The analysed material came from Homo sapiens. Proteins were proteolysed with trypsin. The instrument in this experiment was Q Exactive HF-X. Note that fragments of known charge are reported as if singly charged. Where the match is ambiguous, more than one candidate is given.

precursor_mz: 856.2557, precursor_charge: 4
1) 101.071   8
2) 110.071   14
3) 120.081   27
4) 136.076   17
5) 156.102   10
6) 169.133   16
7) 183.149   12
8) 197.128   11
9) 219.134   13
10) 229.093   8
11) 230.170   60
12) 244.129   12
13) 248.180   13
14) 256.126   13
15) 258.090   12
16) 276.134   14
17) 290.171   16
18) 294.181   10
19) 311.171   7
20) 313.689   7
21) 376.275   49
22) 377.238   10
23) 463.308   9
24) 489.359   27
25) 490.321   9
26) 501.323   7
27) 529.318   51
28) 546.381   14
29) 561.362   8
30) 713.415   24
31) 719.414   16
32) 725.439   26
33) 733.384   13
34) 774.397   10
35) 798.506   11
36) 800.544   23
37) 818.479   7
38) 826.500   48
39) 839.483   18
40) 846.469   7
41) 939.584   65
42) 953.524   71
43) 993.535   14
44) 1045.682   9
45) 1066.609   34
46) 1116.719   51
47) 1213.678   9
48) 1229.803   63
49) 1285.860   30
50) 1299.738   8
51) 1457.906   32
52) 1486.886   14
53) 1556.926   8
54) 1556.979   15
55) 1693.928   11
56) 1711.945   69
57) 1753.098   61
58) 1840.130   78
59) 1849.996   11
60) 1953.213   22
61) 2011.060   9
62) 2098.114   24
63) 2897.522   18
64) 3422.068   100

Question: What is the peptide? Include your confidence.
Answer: [TMT6plex]-EGLPVNNIFQQISPVVGDK[TMT6plex]QPTILK[TMT6plex], 99%

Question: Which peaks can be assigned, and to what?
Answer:
m/z 101.071: imm Q
m/z 120.081: imm F
m/z 230.170: whole tag
m/z 311.171: int. PVN
m/z 376.275: y1
m/z 489.359: y2
m/z 501.323: a3
m/z 529.318: b3
m/z 725.439: b5
m/z 800.544: y5
m/z 839.483: b6
m/z 953.524: b7
m/z 1066.609: b8
m/z 1213.678: b9
m/z 1285.860: y7
m/z 1457.906: y9
m/z 1556.979: y10
m/z 1753.098: y12
m/z 1840.130: y13
m/z 1953.213: y14

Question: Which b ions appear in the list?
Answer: b3, b5, b6, b7, b8 and b9.